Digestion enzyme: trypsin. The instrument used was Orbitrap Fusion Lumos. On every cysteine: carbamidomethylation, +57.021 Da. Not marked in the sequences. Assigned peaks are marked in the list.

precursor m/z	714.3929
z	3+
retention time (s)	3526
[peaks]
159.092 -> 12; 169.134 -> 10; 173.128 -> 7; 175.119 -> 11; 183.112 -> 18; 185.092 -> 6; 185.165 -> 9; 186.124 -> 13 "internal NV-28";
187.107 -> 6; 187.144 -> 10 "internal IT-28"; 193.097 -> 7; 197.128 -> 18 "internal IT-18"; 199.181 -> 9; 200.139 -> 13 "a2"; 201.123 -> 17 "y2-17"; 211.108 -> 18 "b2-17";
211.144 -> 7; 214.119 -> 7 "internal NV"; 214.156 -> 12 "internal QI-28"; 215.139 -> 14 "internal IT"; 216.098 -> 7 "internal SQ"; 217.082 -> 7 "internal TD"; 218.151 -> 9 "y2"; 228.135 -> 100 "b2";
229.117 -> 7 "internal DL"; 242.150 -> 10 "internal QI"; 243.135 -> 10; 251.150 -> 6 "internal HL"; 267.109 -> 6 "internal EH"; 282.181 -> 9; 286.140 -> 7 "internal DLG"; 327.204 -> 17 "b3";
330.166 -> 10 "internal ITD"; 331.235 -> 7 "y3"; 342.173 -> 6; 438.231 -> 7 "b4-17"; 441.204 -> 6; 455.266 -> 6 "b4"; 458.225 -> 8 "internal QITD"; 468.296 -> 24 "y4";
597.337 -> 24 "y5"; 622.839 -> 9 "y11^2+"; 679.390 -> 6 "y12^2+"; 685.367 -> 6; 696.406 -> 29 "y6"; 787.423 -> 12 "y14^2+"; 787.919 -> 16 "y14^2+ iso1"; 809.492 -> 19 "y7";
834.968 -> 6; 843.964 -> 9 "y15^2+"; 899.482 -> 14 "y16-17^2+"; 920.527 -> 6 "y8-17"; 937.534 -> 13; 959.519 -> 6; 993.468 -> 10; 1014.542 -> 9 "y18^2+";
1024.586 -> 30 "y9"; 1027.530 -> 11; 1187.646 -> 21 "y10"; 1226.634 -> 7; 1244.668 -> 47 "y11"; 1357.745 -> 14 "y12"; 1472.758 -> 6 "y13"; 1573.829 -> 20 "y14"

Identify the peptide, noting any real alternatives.
LNVQITDLGYSQIVEHLAK (confident)